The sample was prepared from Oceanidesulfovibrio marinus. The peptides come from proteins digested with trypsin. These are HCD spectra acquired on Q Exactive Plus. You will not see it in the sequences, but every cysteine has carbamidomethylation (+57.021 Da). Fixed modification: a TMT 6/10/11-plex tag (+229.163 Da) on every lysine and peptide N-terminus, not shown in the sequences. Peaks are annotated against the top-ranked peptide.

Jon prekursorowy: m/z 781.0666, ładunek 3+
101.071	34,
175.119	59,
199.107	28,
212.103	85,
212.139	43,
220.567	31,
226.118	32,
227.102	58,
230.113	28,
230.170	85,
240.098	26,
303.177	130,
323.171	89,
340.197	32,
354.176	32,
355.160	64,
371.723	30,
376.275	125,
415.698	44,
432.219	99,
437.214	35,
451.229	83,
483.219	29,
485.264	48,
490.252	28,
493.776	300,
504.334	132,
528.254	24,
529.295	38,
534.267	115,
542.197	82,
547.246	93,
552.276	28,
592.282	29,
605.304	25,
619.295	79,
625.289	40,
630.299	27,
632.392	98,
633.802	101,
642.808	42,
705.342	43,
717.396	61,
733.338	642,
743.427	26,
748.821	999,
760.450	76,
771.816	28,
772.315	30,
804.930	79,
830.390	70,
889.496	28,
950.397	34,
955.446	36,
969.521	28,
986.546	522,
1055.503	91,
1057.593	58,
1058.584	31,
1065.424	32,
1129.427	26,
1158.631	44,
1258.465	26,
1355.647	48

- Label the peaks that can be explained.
  101.071 Q immonium, 199.107 int. PE-CO, 212.103 int. NP, 226.118 int. PQ, 227.102 int. PE, 230.113 int. QT, 230.170 cleaved tag, 323.171 int. PPQ, 354.176 int. PQQ, 355.160 int. PEQ, 376.275 y1, 437.214 int. NPPQ, 451.229 int. PPQQ, 483.219 int. PEQQ, 485.264 y6-NH3 2+, 490.252 b2, 493.776 y6 2+, 504.334 y2, 529.295 y7 2+, 552.276 int. PPQQT, 619.295 b3, 632.392 y3, 705.342 a4, 733.338 b4, 743.427 y4-NH3, 760.450 y4, 804.930 y12 2+, 830.390 b5, 889.496 y5, 969.521 y6-NH3, 986.546 y6, 1055.503 b7, 1158.631 y8, 1355.647 b10

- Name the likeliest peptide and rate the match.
  MEENPPQQTAPEQQQK 0.99

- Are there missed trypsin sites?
  No.